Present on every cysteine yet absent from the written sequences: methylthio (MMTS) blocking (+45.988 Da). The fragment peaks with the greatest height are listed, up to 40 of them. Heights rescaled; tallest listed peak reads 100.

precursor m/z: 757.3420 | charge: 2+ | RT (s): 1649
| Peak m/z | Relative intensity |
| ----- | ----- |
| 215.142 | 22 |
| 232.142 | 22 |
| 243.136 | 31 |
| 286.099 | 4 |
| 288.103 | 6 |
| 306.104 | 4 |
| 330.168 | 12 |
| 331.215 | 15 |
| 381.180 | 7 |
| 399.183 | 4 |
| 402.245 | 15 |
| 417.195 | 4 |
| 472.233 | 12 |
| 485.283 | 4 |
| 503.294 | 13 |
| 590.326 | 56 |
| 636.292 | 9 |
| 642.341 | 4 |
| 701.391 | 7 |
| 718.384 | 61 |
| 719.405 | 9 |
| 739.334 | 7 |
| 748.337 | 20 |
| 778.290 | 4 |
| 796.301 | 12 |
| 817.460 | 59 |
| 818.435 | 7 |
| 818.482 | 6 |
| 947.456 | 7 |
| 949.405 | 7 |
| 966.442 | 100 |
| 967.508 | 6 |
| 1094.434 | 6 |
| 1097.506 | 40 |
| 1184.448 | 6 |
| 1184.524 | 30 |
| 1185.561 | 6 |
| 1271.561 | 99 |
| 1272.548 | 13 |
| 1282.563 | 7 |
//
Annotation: {"y2 +GR": 232.142, "y3 +V": 331.215, "y4 +A": 402.245, "y5 +T": 503.294, "y6 +S": 590.326, "y7 +Q": 718.384, "y8 +V": 817.460, "y9 +C": 966.442, "y10 +M": 1097.506, "y11 +S": 1184.524, "y12 +S": 1271.561, "y12++": 636.292, "b2 +LE": 243.136, "b3 +S": 330.168, "b4 +S": 417.195, "b7 +MCV": 796.301, "b12": 1282.563, "y5-H2O": 485.283, "y9-NH3": 949.405, "b4-H2O": 399.183, "b7-H2O": 778.290, "b10-H2O": 1094.434, "a2": 215.142, "parent-H2O++": 748.337, "y12 13C": 1272.548}
First choice: LESSMCVQSTAVGR (confidence 0.99)
Modifications: only the fixed ones; Elemental formula: C59H104N18O22S3; Precursor error: -2.7 ppm; Share of listed intensity explained: 87%; Bond coverage: 11 of 13; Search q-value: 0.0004; From protein: Translation initiation factor eIF2B subunit delta (Tb11.1400, Q4FKA6); Observed mass: 1512.669 Da; Order not shown by the fragments: L1-E2, G13-R14

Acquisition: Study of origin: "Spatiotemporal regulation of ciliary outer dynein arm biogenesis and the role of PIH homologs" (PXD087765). The specimen is from Trypanosoma brucei. Sample details: genotype: PIH1D1 RNAi knockdown. Proteolysis: trypsin. Instrument | TripleTOF 5600.